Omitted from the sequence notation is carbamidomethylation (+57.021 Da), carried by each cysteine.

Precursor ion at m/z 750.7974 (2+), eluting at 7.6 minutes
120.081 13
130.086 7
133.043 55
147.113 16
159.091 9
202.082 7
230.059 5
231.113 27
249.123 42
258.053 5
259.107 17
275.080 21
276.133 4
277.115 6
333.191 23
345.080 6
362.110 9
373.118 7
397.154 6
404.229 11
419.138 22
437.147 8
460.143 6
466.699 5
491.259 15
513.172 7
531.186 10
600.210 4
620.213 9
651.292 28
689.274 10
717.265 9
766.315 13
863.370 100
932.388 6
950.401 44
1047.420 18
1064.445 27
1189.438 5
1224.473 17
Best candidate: EFCNSPDCSAWK [99%]
PTMs: only the fixed ones | Elemental formula: C63H89N17O22S2 | Precursor mass error: -0.5 ppm | Explained intensity: 87% | Bonds covered: 10 of 11 | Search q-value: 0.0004 | Precursor neutral mass: 1499.580 Da | Order not shown by the fragments: E1-F2
Peak identities: y1 +K = 147.113, y2 +W = 333.191, y3 +A = 404.229, y4 +S = 491.259, y5 +C = 651.292, y6 +D = 766.315, y7 +P = 863.370, y8 +S = 950.401, y9 +N = 1064.445, y10 +C = 1224.473, b2 +EF = 277.115, b3 +C = 437.147, y1-NH3 = 130.086, y8-H2O = 932.388, y8-H2O++ = 466.699, y9-NH3 = 1047.420, b2-H2O = 259.107, b3-H2O = 419.138, b5-H2O = 620.213, b6-H2O = 717.265, a2 = 249.123, NS internal = 202.082, CN internal = 275.080, CNS internal = 362.110, PDC internal = 373.118, PDCSA internal = 531.186, immonium F = 120.081, immonium C(cam) = 133.043, immonium W = 159.091

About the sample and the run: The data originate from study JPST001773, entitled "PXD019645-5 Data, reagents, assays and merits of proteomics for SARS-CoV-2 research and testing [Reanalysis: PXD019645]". Proteolysis was carried out with trypsin. These spectra were measured on Orbitrap Fusion Lumos.